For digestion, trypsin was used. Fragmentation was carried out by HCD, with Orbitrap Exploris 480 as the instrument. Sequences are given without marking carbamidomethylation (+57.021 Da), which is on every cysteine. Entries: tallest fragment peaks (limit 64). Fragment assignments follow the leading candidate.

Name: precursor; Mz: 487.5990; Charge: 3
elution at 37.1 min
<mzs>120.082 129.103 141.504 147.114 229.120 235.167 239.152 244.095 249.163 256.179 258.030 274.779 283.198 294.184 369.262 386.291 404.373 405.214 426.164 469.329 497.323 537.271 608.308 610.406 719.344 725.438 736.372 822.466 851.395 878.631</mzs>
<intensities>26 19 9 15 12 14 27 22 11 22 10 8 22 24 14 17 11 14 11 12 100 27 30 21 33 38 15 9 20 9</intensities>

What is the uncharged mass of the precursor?
It comes to 1459.775 Da, via (m/z − 1.00728) × 3.

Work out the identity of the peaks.
147.11 y(1); 294.18 y(2); 537.27 y(4); 608.31 y(5); 736.37 y(6); 851.40 y(7); 256.18 b(2); 369.26 b(3); 497.32 b(4); 249.16 b(4)++; 610.41 b(5); 725.44 b(6); 129.10 y(1)-H2O; 405.21 y(3)-H2O; 719.34 y(6)-NH3; 239.15 b(2)-NH3; 469.33 a(4); 229.12 internal-LD; 244.10 internal-DQ; 120.08 imm(F)

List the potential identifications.
VRLQLDQANEFK, 99%

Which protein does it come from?
Dynactin subunit 1 (LOC113492373, A0A7E5VBP3), residues 246 to 257.

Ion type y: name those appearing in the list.
y1, y2, y4, y5, y6 and y7.

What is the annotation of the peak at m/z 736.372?
That peak, m/z 736.372, is y(6): the last 6 residues (QANEFK), charge 1+.

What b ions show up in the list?
b2, b3, b4, b5 and b6.